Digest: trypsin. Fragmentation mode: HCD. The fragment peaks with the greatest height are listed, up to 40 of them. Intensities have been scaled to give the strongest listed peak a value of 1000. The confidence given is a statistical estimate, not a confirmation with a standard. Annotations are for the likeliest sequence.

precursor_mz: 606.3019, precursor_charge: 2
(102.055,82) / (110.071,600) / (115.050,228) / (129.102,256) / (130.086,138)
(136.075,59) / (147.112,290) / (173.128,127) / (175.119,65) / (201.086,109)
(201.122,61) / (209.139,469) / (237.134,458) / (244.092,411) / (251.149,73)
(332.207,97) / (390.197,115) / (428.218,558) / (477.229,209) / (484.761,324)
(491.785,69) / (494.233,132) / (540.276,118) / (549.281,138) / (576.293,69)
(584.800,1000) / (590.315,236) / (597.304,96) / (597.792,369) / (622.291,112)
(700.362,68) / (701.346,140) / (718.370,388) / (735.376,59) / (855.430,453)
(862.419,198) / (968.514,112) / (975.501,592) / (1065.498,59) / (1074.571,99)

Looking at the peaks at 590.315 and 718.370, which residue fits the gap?
The residue matching the gap of 128.055 is glutamine (Q), residue mass 128.059.

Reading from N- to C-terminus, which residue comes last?
It is lysine (K).

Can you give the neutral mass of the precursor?
Take the m/z, subtract 1.00728, multiply what remains by 2, and you get 1210.589 Da.

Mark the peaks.
102.055 imm. E | 110.071 imm. H | 115.050 b1 | 129.102 y1-H2O | 130.086 y1-NH3 | 147.112 y1 | 173.128 int(LS-CO) | 201.122 int(LS) | 244.092 b2 | 251.149 int(LH) | 390.197 y4 | 428.218 y8++ | 477.229 y5 | 484.761 y9++ | 494.233 b4 | 540.276 y10-H2O++ | 549.281 y10++ | 590.315 y6 | 597.304 precursor-H2O++ | 597.792 precursor-NH3++ | 622.291 b5 | 700.362 y7-H2O | 701.346 y7-NH3 | 718.370 y7 | 735.376 b6 | 855.430 y8 | 968.514 y9 | 1065.498 b10

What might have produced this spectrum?
(+43.01)-AELHQLSGGEK [near certain, 99%]

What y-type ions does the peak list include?
y1, y4, y5, y6, y7, y8, y9 and y10.

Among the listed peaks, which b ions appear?
b1, b2, b4, b5, b6 and b10.

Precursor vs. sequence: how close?
We calculate m/z 606.3044, so the error is -4.1 ppm.

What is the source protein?
Broad substrate specificity ATP-binding cassette transporter ABCG2 (ABCG2, Q9UNQ0), residues 347 to 357.